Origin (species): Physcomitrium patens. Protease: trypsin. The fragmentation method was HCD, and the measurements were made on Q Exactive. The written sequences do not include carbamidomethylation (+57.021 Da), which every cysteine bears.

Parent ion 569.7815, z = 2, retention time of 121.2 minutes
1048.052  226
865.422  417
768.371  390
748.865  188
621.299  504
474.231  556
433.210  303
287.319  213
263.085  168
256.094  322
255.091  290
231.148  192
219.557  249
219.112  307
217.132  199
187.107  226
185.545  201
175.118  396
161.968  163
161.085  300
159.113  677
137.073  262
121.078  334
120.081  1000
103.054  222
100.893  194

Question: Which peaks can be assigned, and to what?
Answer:
mz,ion
175.118,y1+ +R
474.231,y4+ +PSD
621.299,y5+ +F
768.371,y6+ +F
865.422,y7+ +P
433.210,y7++
187.107,b2+ +SV
159.113,a2+
120.081,Imm-F

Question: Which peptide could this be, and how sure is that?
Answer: SVSPFFPSDR, probability 0.99

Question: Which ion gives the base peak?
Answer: m/z: 120.081 | Ion: Imm-F | Description: the immonium ion of phenylalanine